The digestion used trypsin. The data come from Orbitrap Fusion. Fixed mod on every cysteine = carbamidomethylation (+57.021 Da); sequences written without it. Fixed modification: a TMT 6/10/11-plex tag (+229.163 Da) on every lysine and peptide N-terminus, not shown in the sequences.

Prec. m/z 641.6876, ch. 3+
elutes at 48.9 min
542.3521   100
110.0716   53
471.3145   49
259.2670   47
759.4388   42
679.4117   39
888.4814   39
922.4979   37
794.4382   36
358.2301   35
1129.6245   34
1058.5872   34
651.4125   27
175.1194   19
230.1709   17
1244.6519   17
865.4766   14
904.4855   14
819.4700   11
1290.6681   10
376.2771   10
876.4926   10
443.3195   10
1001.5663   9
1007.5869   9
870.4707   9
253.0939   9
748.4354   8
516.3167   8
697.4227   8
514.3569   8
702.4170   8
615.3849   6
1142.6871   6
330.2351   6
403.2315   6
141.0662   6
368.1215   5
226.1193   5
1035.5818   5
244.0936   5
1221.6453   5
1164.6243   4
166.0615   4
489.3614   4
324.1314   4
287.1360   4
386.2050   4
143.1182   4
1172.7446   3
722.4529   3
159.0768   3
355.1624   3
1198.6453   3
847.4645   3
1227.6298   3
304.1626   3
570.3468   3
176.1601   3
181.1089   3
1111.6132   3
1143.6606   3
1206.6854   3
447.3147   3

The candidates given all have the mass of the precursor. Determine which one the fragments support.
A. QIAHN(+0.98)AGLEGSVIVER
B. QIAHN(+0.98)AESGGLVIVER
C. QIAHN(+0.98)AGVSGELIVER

A; QIAHN(+0.98)AGLEGSVIVER.

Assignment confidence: 0.99
Fragment assignments:
110.0716 → immonium H
175.1194 → y1
230.1709 → tag ion
244.0936 → internal N(+0.98)AG
253.0939 → internal HN(+0.98)
287.1360 → y2-NH3
304.1626 → y2
324.1314 → internal AHN(+0.98)
330.2351 → a1
358.2301 → b1
386.2050 → y3-NH3
403.2315 → y3
443.3195 → a2
471.3145 → b2
514.3569 → a3
516.3167 → y4
542.3521 → b3
615.3849 → y5
651.4125 → a4
679.4117 → b4
702.4170 → y6
759.4388 → y7
794.4382 → b5
847.4645 → b6-H2O
865.4766 → b6
870.4707 → y8-H2O
888.4814 → y8
904.4855 → b7-H2O
922.4979 → b7
1001.5663 → y9
1007.5869 → a8
1035.5818 → b8
1058.5872 → y10
1111.6132 → y11-H2O
1129.6245 → y11
1164.6243 → b9
1221.6453 → b10
1227.6298 → y12-NH3
1244.6519 → y12
1290.6681 → b11-H2O